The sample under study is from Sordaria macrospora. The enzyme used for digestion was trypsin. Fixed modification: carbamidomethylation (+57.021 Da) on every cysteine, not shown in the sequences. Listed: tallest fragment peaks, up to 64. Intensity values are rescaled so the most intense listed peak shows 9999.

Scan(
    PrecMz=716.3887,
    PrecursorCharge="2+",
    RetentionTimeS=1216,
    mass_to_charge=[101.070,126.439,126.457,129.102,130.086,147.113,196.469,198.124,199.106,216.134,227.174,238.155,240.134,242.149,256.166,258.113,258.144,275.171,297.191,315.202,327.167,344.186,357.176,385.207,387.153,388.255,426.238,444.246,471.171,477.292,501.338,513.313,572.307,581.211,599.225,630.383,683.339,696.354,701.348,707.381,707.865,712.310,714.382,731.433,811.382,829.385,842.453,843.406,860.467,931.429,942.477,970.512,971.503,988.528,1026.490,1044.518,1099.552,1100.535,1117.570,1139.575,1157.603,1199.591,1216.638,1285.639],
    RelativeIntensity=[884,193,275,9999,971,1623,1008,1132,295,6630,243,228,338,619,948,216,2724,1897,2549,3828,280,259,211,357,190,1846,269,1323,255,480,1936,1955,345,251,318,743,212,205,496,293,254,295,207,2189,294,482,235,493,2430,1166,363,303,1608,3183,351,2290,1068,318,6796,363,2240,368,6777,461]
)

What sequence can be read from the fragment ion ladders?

The precursor ion at m/z 716.3887 carries charge 2+, so its neutral mass is 1430.763 Da.

In the y series, reading runs from the C-terminus and begins at water plus a proton (19.018):
y1 147.113: +128.095 = K
y2 275.171: +128.058 = Q
y3 388.255: +113.084 = L/I
y4 501.338: +113.083 = L/I
y5 630.383: +129.045 = E
y6 731.433: +101.050 = T
y7 860.467: +129.034 = E
y8 988.528: +128.061 = Q
y9 1117.570: +129.042 = E
y10 1216.638: +99.068 = V
Delta mass, final y ion to intact peptide (MH+): 215.13 = a gap (could be K + S, in either order)

From the N-terminus, the b series, with one proton (1.007) as its origin:
b2 216.134: +215.127 = a gap (could be K + S, in either order)
b3 315.202: +99.068 = V
b4 444.246: +129.044 = E
b5 572.307: +128.061 = Q
b6 701.348: +129.041 = E
b8 931.429: +230.081 = a gap (could be E + T, in either order)
b9 1044.518: +113.089 = L/I
b10 1157.603: +113.085 = L/I
Difference between MH+ less water and the last b ion: 256.16 = a gap (could be K + Q, in either order)

So far the sequence reads [215.127]VEQETELLQK, with masses in place of the unread parts. L is written for L/I.

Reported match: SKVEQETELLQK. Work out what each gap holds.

Gap 215.127 -> SK (215.127)
Whole peptide: calculated 1430.762 Da, measured 1430.763.

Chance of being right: 99%
Peaks accounted for: 101.070 is Q immonium, 129.102 is y1-H2O, 130.086 is y1-NH3, 147.113 is y1, 198.124 is b2-H2O, 199.106 is b2-NH3, 216.134 is b2, 227.174 is int LL, 242.149 is int LQ, 258.144 is y2-NH3, 275.171 is y2, 297.191 is b3-H2O, 315.202 is b3, 357.176 is int VEQ, 387.153 is int EQE, 388.255 is y3, 426.238 is b4-H2O, 444.246 is b4, 501.338 is y4, 572.307 is b5, 630.383 is y5, 683.339 is b6-H2O, 701.348 is b6, 707.381 is p-H2O(2+), 731.433 is y6, 842.453 is y7-H2O, 860.467 is y7, 931.429 is b8, 970.512 is y8-H2O, 971.503 is y8-NH3, 988.528 is y8, 1044.518 is b9, 1099.552 is y9-H2O, 1100.535 is y9-NH3, 1117.570 is y9, 1157.603 is b10, 1216.638 is y10